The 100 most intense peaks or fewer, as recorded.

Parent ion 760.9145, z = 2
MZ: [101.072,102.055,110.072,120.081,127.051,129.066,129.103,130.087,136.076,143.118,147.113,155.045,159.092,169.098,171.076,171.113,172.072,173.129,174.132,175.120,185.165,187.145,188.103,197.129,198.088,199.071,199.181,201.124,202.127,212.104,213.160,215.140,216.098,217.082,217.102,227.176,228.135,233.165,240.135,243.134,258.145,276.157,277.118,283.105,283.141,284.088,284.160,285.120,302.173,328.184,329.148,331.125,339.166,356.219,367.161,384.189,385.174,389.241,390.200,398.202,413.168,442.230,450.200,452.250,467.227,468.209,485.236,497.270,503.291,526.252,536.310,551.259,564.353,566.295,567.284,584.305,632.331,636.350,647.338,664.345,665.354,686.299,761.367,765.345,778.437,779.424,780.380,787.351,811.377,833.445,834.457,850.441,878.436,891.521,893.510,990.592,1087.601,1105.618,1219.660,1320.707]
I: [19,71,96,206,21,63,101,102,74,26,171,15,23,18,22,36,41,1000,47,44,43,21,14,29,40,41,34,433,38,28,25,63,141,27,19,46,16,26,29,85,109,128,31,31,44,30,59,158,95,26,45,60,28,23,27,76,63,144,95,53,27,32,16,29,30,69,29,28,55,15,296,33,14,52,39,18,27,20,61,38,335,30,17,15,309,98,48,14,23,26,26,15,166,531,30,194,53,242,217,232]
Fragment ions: 147.113 = y1; 276.157 = y2; 389.241 = y3; 536.310 = y4; 665.354 = y5; 778.437 = y6; 891.521 = y7; 990.592 = y8; 1105.618 = y9; 1219.660 = y10; 1320.707 = y11; 201.124 = b2; 302.173 = b3; 129.103 = y1-H2O; 130.087 = y1-NH3; 258.145 = y2-H2O; 647.338 = y5-H2O; 1087.601 = y9-H2O; 284.160 = b3-H2O; 398.202 = b4-H2O; 173.129 = a2; 185.165 = int. VL-CO; 187.145 = int. LT-CO; 188.103 = int. TN-CO; 197.129 = int. LT-H2O; 198.088 = int. TN-H2O; 199.181 = int. LI-CO; 213.160 = int. VL; 215.140 = int. LT; 216.098 = int. TN; 227.176 = int. LI; 243.134 = int. IE; 277.118 = int. EF; 329.148 = int. NS[Formyl]V; 331.125 = int. TNS[Formyl]; 356.219 = int. LIE; 390.200 = int. IEF; 442.230 = int. NS[Formyl]VL; 503.291 = int. LIEF; 102.055 = imm(E); 120.081 = imm(F); 174.132 = a2 13C; 202.127 = b2 13C; 217.102 = int. TN 13C
Hits:
- SLTNS[Formyl]VLIEFLEK, strong
Chemical formula: C69H113N15O23 | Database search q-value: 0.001 | Source protein: Sodium stibogluconate resistance protein (Tb07.27E10.660, Q57ZF5) | Protein's organism: Trypanosoma brucei | Precursor neutral mass: 1519.814 Da

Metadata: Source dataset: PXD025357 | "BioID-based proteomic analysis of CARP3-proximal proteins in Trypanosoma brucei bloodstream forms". Taxonomy: Trypanosoma brucei. The sample: material: cells; time: bloodstream form. The enzyme used for digestion was trypsin. MS/MS acquired on Q Exactive. Where isotope peaks gave a fragment's charge, it was converted to its singly charged m/z.